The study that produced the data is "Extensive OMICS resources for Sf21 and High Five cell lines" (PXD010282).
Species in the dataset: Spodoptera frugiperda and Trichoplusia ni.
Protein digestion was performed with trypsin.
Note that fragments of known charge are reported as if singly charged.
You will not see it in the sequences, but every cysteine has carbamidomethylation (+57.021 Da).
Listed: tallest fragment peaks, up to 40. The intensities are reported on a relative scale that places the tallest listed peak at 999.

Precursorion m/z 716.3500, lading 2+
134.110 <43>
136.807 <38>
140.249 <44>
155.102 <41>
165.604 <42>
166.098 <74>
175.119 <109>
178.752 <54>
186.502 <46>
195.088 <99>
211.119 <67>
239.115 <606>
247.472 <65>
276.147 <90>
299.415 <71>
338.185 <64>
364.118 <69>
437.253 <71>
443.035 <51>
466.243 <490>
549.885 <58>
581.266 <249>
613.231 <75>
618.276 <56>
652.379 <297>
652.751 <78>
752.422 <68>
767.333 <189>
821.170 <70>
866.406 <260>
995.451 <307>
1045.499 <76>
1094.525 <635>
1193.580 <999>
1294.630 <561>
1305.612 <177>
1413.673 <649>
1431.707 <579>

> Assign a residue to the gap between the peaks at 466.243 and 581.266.
Spacing 115.023 -> aspartate (D), residue mass 115.027.

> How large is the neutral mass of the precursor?
1430.685 Da, the result of (m/z minus 1.00728) times 2.

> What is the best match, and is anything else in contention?
HTVVEVADDGAYR
Estimated probability: 0.99
Alternative assignments: none in contention

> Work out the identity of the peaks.
y1 = 175.119, a2 = 211.119, b2 = 239.115, b3 = 338.185, b4 = 437.253, y4 = 466.243, y5 = 581.266, y7 = 767.333, y8 = 866.406, y9 = 995.451, b11 = 1094.525, y11 = 1193.580, y12 = 1294.630

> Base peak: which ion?
m/z 1193.580: y11, the last 11 residues (VVEVADDGAYR), charge 1+.

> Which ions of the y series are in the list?
y1, y4, y5, y7, y8, y9, y11 and y12.

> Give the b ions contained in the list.
b2, b3, b4 and b11.

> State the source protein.
Fatty acid synthase (LOC113498344, A0A7E5W0P0, Trichoplusia ni), residues 1311 to 1323.